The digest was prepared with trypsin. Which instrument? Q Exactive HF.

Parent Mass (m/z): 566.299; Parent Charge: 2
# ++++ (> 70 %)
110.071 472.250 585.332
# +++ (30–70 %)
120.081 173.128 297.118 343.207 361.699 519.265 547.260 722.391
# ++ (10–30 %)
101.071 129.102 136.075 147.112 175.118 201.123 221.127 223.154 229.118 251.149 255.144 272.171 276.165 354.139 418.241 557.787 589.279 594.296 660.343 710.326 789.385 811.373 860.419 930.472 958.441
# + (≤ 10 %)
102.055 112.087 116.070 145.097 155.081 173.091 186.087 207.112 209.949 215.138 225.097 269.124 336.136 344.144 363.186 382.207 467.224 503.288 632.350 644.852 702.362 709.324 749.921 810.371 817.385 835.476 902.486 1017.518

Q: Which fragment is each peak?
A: {"y5": 585.332, "H immonium": 110.071, "y4": 472.250, "y6": 722.391, "b3": 297.118, "y6²⁺": 361.699, "b5": 547.260, "a5": 519.265, "y3": 343.207, "y2": 272.171, "y1": 175.118, "b7": 789.385, "y2-NH3": 255.144, "b6": 660.343, "int. LH": 251.149, "int. LH-CO": 223.154, "y7²⁺": 418.241, "prec-NH3²⁺": 557.787, "Q immonium": 101.071, "b8": 860.419, "y7": 835.476, "E immonium": 102.055, "a6": 632.350, "a3": 269.124, "int. GQ": 186.087, "R-NH3 immonium": 112.087}

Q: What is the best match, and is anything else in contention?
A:
1. (-17.03)-QGQLHIEAPR - secure

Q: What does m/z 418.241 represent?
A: What appears at m/z 418.241 is y7²⁺, namely the last 7 residues (LHIEAPR), charge 2+.